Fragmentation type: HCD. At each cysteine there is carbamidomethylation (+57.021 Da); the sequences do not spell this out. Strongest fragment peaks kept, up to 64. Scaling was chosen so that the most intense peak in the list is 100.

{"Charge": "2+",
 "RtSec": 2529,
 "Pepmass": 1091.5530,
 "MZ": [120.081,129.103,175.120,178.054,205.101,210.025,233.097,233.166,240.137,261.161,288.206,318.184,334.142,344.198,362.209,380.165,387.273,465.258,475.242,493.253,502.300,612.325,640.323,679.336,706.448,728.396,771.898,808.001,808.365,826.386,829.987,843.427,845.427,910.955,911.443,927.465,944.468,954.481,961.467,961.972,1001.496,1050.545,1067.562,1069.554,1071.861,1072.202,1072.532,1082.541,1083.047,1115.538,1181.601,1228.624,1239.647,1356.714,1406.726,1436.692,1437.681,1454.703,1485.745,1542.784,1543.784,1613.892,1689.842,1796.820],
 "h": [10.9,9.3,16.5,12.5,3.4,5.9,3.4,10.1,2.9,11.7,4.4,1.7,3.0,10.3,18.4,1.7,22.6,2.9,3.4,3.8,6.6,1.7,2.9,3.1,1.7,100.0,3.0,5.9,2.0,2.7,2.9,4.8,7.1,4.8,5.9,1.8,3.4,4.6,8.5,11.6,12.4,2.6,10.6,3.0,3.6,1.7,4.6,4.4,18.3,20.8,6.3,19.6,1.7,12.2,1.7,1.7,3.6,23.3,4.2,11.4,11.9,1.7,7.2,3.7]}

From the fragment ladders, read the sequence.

The neutral mass of the precursor (m/z 1091.5530, 2+) is 2181.091 Da.

y-ion series, C-terminus onward, starting at 19.018 (water plus a proton):
y1 175.120: +156.102 = R
y2 288.206: +113.086 = L/I
y3 387.273: +99.067 = V
y4 502.300: +115.027 = D
y6 728.396: +226.096 = a mass that would fit E + P
y7 843.427: +115.031 = D
y8 944.468: +101.041 = T
y9 1001.496: +57.028 = G
y10 1115.538: +114.042 = N
y11 1228.624: +113.086 = L/I
y12 1356.714: +128.090 = K
y13 1485.745: +129.031 = E
y14 1542.784: +57.039 = G
y15 1689.842: +147.058 = F
From the final y ion to the whole peptide (MH+): 492.26 = a gap (residues unknown)

b series, read from the N-terminus, beginning at a proton (1.007):
b2 261.161: +260.154 = a mass that would fit F + L/I
b3 362.209: +101.048 = T
b4 493.253: +131.044 = M
b5 640.323: +147.070 = F
b? 826.386: +186.063 = a mass that would fit W, or A + D, or E + G
b? 954.481: +128.095 = K
b? 1067.562: +113.081 = L/I
b? 1181.601: +114.039 = N
b? 1454.703: +273.102 = a mass that would fit C(+57.02) + L/I, or S + W

Reading, N- to C-terminus: [gap 260.154]TMFGEKLNGTD[gap 226.096]DVLR (unresolved stretches are given as masses). Leu and Ile weigh the same, so both are written L.

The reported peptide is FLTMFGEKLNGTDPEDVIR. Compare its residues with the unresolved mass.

FL weighs 260.152, for the gap of 260.154.
PE weighs 226.095, for the gap of 226.096.
Calculated mass 2181.078 Da; observed 2181.091 Da.

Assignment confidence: 99%
Interpreted peaks:
m/z 120.081: imm. F
m/z 175.120: y1
m/z 205.101: int TM-CO
m/z 233.097: int TM
m/z 233.166: a2
m/z 261.161: b2
m/z 288.206: y2
m/z 334.142: int FGE
m/z 344.198: b3-H2O
m/z 362.209: b3
m/z 380.165: int TMF
m/z 387.273: y3
m/z 465.258: a4
m/z 475.242: b4-H2O
m/z 493.253: b4
m/z 502.300: y4
m/z 612.325: a5
m/z 640.323: b5
m/z 679.336: b6-H2O
m/z 728.396: y6
m/z 771.898: y14++
m/z 808.365: b7-H2O
m/z 826.386: b7
m/z 843.427: y7
m/z 845.427: y15++
m/z 910.955: y16++
m/z 944.468: y8
m/z 954.481: b8
m/z 961.467: y17++
m/z 961.972: y17++ isotope
m/z 1001.496: y9
m/z 1050.545: b9-NH3
m/z 1067.562: b9
m/z 1082.541: prec-H2O++
m/z 1083.047: prec-NH3++
m/z 1115.538: y10
m/z 1181.601: b10
m/z 1228.624: y11
m/z 1356.714: y12
m/z 1436.692: b13-H2O
m/z 1437.681: b13-NH3
m/z 1454.703: b13
m/z 1485.745: y13
m/z 1542.784: y14
m/z 1543.784: y14 isotope
m/z 1689.842: y15